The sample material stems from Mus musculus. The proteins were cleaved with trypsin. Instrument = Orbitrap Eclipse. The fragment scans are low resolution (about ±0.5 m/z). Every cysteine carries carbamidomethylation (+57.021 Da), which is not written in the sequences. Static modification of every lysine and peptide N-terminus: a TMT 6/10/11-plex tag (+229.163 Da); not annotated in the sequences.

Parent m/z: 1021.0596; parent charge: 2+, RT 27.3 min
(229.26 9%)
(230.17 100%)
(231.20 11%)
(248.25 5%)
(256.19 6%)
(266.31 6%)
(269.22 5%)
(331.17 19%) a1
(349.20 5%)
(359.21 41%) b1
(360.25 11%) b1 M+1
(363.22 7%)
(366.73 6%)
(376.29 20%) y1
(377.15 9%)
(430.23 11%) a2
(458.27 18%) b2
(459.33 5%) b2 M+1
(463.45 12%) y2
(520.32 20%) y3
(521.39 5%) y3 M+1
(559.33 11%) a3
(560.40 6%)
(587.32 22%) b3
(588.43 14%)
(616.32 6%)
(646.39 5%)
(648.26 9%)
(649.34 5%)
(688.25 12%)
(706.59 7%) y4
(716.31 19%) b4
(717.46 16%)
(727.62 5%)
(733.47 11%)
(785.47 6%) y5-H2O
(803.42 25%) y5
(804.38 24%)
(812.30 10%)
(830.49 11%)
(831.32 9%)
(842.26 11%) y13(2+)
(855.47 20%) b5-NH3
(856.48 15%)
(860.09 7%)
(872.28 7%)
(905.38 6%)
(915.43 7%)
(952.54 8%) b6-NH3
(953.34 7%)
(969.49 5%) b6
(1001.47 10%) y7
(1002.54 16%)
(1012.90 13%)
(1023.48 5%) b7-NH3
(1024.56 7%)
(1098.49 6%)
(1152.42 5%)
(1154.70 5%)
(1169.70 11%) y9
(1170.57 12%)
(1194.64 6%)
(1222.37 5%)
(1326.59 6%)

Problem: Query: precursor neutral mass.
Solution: Neutral mass = 2 × (m/z − 1.00728) = 2040.105 Da.

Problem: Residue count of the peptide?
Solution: Peptide length = 14 residues.

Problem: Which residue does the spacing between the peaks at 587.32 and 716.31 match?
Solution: With a residue mass of 129.04, glutamate (E) matches the gap of 128.99.

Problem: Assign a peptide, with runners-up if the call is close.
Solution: EVEERPAPTPWGSK (prob. 99%)

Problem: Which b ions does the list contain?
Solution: b1, b2, b3, b4 and b6.

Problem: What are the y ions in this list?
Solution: y1, y2, y3, y4, y5, y7, y9 and y13.

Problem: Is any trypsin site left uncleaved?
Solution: None present.